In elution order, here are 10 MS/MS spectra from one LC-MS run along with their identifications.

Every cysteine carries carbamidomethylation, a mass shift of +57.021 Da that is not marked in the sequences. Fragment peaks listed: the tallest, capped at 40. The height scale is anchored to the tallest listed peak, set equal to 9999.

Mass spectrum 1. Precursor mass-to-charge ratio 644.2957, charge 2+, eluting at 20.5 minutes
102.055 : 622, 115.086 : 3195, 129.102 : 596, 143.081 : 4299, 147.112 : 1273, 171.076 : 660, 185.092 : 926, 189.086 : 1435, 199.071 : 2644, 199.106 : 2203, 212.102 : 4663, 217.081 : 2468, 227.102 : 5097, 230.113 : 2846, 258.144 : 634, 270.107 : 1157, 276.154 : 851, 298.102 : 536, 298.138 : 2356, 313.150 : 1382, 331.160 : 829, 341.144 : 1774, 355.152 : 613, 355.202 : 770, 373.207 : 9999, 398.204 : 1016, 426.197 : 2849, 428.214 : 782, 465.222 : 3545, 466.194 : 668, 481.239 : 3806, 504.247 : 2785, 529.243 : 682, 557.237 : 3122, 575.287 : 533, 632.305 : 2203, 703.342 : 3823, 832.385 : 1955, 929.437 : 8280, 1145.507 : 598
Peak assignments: {"102.06": "immonium E", "115.09": "a2", "129.10": "y1-H2O", "143.08": "b2", "147.11": "y1", "189.09": "internal SE-CO", "199.07": "internal SE-H2O", "199.11": "internal EP-CO", "212.10": "b3-H2O", "217.08": "internal SE", "227.10": "internal EP", "230.11": "b3", "258.14": "y2-H2O", "276.15": "y2", "298.14": "internal PEA", "341.14": "b4-H2O", "373.21": "y3", "426.20": "internal PEAGA", "465.22": "y9++", "504.25": "y4", "557.24": "internal PEAGAM", "575.29": "y5", "632.31": "y6", "703.34": "y7", "832.39": "y8", "929.44": "y9", "1145.51": "y11"}
Leading candidate: AASEPEAGAMPEK
ID confidence: confident
Neutral mass: 1286.577 Da

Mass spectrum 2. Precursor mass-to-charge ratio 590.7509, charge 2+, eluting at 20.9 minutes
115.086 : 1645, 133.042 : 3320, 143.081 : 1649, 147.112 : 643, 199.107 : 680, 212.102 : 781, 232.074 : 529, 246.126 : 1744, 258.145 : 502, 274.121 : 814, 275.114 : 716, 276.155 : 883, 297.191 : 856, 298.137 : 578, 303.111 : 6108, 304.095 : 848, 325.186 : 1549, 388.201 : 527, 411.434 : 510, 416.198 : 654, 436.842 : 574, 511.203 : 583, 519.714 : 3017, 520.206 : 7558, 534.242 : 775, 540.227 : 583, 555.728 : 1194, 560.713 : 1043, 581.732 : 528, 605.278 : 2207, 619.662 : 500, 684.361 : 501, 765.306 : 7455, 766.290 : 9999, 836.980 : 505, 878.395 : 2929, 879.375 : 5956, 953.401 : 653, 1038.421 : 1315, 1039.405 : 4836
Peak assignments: {"115.09": "a2", "133.04": "immonium C(cam)", "143.08": "b2", "147.11": "y1", "258.15": "y2-H2O", "275.11": "a3", "276.16": "y2", "303.11": "b3", "388.20": "a4", "416.20": "b4", "511.20": "y8-NH3++", "519.71": "y8++", "534.24": "y4", "605.28": "y5", "765.31": "y6", "878.40": "y7", "1038.42": "y8"}
Leading candidate: AACICAEEEK
ID confidence: confident
Neutral mass: 1179.487 Da

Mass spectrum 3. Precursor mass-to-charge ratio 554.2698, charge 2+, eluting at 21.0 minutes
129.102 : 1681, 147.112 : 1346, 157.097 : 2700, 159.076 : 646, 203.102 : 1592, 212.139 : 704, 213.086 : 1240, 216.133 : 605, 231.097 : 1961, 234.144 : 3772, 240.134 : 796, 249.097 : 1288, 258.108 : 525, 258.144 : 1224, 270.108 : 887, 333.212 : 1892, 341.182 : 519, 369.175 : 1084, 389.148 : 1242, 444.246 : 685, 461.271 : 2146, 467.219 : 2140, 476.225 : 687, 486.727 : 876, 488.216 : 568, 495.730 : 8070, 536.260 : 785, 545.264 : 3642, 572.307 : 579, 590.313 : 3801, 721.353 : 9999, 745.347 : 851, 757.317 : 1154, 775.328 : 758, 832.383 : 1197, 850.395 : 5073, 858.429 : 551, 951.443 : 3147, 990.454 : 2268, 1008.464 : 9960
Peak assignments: {"129.10": "a2", "147.11": "y1", "157.10": "b2", "159.08": "internal GT", "203.10": "internal TE-CO", "213.09": "internal TE-H2O", "216.13": "y2-H2O", "231.10": "internal TE", "234.14": "y2", "240.13": "b3-H2O", "258.11": "internal EQ", "258.14": "b3", "333.21": "y3", "369.18": "b4-H2O", "389.15": "internal MEQ", "444.25": "y4-NH3", "461.27": "y4", "467.22": "y8-H2O++", "476.23": "y8++", "488.22": "internal MEQV", "495.73": "y9-H2O++", "545.26": "precursor-H2O++", "572.31": "y5-H2O", "590.31": "y5", "721.35": "y6", "757.32": "b7-H2O", "775.33": "b7", "832.38": "y7-H2O", "850.40": "y7", "951.44": "y8", "990.45": "y9-H2O", "1008.46": "y9"}
Leading candidate: VGTEMEQVSK
ID confidence: confident
Neutral mass: 1106.525 Da

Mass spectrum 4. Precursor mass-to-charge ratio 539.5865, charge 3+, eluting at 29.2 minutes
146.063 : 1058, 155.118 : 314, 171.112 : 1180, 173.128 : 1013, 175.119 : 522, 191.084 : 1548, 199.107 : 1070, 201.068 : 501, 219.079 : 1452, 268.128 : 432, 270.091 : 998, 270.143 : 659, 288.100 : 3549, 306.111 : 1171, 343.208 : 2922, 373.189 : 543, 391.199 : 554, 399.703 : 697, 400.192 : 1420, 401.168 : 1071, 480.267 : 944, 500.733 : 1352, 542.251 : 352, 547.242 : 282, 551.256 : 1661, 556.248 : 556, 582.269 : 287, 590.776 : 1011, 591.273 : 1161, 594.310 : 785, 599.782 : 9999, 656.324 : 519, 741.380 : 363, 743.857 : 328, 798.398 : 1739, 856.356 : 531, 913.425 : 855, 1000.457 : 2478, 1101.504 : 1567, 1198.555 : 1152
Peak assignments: {"171.11": "internal PT-CO", "175.12": "y1", "191.08": "a2", "199.11": "internal PT", "201.07": "b2-H2O", "219.08": "b2", "288.10": "b3-H2O", "306.11": "b3", "343.21": "y3", "399.70": "y7++", "401.17": "internal PTSD", "480.27": "y4", "500.73": "y9++", "542.25": "y10-H2O++", "551.26": "y10++", "590.78": "y11-H2O++", "591.27": "y11-NH3++", "594.31": "y5", "599.78": "y11++", "656.32": "y12++", "741.38": "y6", "798.40": "y7", "913.43": "y8", "1000.46": "y9", "1101.50": "y10", "1198.56": "y11"}
Leading candidate: MSSLPTSDGFNHPAR
ID confidence: confident
Neutral mass: 1615.738 Da

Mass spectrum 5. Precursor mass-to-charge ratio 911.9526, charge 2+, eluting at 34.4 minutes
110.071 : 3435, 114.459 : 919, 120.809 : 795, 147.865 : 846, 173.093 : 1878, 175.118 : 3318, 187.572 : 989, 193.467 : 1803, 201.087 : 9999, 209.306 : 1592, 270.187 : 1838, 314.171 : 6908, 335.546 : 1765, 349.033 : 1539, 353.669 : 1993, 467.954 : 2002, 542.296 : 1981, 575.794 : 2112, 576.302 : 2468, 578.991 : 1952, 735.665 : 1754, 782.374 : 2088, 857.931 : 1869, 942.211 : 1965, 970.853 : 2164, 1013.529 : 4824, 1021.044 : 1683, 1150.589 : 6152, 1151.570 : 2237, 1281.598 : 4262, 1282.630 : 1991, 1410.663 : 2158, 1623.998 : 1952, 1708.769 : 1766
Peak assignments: {"110.07": "immonium H", "173.09": "a2", "175.12": "y1", "201.09": "b2", "314.17": "b3", "575.79": "y9++", "1013.53": "y8", "1150.59": "y9", "1410.66": "y11"}
Leading candidate: AELVEMHFQNHQLAR
ID confidence: fairly confident
Neutral mass: 1821.891 Da

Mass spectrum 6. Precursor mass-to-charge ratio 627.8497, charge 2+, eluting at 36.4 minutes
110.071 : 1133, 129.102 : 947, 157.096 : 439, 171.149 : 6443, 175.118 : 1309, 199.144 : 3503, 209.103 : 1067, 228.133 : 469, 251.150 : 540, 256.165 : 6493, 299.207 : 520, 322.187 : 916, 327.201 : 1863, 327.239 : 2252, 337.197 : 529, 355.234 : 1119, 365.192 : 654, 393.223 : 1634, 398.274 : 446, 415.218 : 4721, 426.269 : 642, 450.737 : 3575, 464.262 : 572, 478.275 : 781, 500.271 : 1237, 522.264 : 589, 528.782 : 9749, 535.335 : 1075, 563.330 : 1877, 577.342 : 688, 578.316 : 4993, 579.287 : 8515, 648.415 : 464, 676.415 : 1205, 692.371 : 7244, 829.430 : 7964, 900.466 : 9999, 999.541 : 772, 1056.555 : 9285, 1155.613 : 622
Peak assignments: {"110.07": "immonium H", "129.10": "internal VG-CO", "157.10": "internal VG", "171.15": "a2", "175.12": "y1", "199.14": "b2", "209.10": "internal AH", "228.13": "internal GVA", "251.15": "internal HL", "256.17": "b3", "322.19": "y2", "327.20": "internal VGVA", "327.24": "a4", "355.23": "b4", "365.19": "internal GVAH", "393.22": "y3", "398.27": "a5", "415.22": "y7++", "426.27": "b5", "450.74": "y8++", "500.27": "y9++", "522.26": "y4", "528.78": "y10++", "535.34": "a6", "563.33": "b6", "578.32": "y11++", "579.29": "y5", "648.42": "a7", "676.42": "b7", "692.37": "y6", "829.43": "y7", "900.47": "y8", "999.54": "y9", "1056.56": "y10"}
Leading candidate: VVGVAHLGEAFR
ID confidence: confident
Neutral mass: 1253.685 Da

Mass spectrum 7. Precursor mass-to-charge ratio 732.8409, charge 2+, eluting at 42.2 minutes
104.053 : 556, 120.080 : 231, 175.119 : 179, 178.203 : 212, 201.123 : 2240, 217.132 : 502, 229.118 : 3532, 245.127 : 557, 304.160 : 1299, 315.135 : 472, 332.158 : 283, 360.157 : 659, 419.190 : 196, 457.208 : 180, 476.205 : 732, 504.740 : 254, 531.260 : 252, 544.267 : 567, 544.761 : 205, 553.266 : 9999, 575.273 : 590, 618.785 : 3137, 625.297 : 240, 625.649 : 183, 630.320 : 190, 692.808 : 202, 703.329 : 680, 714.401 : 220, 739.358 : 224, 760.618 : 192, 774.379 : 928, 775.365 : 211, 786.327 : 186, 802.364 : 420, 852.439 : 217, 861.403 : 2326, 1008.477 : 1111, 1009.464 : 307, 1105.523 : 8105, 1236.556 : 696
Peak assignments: {"104.05": "immonium M", "120.08": "immonium F", "175.12": "y1", "201.12": "a2", "217.13": "internal PF-CO", "229.12": "b2", "245.13": "internal PF", "304.16": "y2", "332.16": "a3", "360.16": "b3", "419.19": "y3", "457.21": "b4", "476.21": "y4", "504.74": "y9++", "544.27": "y10-H2O++", "544.76": "y10-NH3++", "553.27": "y10++", "575.27": "y5", "618.79": "y11++", "630.32": "internal PFSAQV", "703.33": "y6", "774.38": "y7", "861.40": "y8", "1008.48": "y9", "1105.52": "y10", "1236.56": "y11"}
Leading candidate: DIMPFSAQVGDER
ID confidence: confident
Neutral mass: 1463.667 Da

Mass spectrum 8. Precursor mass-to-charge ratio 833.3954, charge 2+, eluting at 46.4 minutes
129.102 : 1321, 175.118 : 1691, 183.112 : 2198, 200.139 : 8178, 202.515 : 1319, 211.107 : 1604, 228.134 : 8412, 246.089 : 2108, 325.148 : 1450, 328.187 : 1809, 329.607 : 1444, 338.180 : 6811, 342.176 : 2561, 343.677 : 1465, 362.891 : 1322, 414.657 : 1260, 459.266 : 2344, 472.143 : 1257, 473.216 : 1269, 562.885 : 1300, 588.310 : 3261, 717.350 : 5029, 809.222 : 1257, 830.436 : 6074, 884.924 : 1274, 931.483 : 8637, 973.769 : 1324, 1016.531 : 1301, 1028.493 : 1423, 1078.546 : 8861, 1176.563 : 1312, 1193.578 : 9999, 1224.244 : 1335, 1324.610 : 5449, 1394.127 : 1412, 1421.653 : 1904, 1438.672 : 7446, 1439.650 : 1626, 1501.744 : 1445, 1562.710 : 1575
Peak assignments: {"175.12": "y1", "200.14": "a2", "211.11": "b2-NH3", "228.13": "b2", "246.09": "internal NM", "325.15": "b3-NH3", "342.18": "b3", "459.27": "y4", "473.22": "b4", "588.31": "y5", "717.35": "y6", "830.44": "y7", "931.48": "y8", "1078.55": "y9", "1176.56": "y10-NH3", "1193.58": "y10", "1324.61": "y11", "1438.67": "y12"}
Leading candidate: NLNMDFTLEENGIR
ID confidence: confident
Neutral mass: 1664.776 Da

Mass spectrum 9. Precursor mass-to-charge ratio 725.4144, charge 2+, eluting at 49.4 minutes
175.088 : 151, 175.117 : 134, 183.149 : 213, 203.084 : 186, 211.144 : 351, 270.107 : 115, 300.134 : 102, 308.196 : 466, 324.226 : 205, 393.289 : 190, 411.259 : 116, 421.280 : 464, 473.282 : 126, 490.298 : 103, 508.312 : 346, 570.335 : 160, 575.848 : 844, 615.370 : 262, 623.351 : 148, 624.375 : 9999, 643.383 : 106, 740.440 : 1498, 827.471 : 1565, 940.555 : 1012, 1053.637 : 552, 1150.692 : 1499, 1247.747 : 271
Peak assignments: {"175.09": "a2", "175.12": "y1", "183.15": "internal PL-CO", "203.08": "b2", "211.14": "internal PL", "300.13": "b3", "308.20": "internal PPL", "324.23": "internal PLL", "411.26": "internal PLLS", "421.28": "internal PPLL", "473.28": "y4", "508.31": "internal PPLLS", "575.85": "y11++", "615.37": "y12-H2O++", "623.35": "b6", "624.38": "y12++", "643.38": "y6", "740.44": "y7", "827.47": "y8", "940.56": "y9", "1053.64": "y10", "1150.69": "y11", "1247.75": "y12"}
Leading candidate: MAPPLLSPGLGLQR
ID confidence: confident
Neutral mass: 1448.814 Da

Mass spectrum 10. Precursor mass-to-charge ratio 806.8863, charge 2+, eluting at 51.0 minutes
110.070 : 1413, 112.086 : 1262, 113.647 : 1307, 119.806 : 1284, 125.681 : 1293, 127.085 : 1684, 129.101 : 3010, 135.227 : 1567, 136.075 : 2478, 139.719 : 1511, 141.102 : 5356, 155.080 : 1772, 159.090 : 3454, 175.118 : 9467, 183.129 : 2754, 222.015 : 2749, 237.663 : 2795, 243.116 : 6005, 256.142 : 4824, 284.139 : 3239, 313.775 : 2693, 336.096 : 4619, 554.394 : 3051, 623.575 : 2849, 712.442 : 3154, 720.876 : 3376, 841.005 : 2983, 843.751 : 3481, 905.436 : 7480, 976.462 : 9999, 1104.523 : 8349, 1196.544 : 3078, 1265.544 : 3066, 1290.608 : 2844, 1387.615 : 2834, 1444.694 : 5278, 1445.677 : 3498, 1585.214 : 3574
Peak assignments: {"112.09": "immonium R-NH3", "141.10": "a2", "159.09": "immonium W", "175.12": "y1", "905.44": "y7", "976.46": "y8", "1104.52": "y9", "1290.61": "y10", "1444.69": "y12"}
Leading candidate: APGPWQAMQVWADR
ID confidence: fairly confident
Neutral mass: 1611.758 Da

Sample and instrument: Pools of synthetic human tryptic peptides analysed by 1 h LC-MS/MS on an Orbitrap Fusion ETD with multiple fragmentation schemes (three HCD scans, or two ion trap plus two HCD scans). Sample details: run type: standard. The fragments were produced by HCD. The peptides are synthetic standards.